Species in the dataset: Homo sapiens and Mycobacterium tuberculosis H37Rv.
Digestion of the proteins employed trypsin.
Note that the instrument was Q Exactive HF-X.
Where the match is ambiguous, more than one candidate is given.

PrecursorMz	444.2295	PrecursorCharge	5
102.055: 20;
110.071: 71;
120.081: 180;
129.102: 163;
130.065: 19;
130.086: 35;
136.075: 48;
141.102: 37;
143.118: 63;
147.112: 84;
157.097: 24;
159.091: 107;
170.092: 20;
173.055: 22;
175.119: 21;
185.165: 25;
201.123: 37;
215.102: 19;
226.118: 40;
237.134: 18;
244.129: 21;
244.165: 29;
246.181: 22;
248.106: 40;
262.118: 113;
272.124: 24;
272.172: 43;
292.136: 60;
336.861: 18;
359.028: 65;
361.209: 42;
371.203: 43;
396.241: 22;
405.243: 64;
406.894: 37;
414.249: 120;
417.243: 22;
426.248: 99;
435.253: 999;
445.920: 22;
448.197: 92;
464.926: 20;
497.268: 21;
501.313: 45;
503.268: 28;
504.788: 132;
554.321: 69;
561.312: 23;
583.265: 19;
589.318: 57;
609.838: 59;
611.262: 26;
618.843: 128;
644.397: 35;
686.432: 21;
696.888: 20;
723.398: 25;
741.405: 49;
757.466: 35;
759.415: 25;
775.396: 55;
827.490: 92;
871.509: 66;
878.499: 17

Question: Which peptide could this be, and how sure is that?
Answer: FNWYVDGVEVHNAK[+57.0215]TKPR
ID confidence: good

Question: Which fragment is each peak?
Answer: 175.12: y1 | 272.17: y2 | 501.31: y4 | 686.43: y5 | 757.47: y6 | 871.51: y7 | 504.79: y8++ | 336.86: y8+++ | 554.32: y9++ | 618.84: y10++ | 445.92: y11+++ | 696.89: y12++ | 464.93: y12+++ | 503.27: y13+++ | 262.12: b2 | 448.20: b3 | 611.26: b4 | 609.84: y10-H2O++ | 583.27: a4 | 272.12: VDG internal | 371.20: NAK[+57.0215] internal | 102.06: imm E | 110.07: imm H | 120.08: imm F | 136.08: imm Y | 159.09: imm W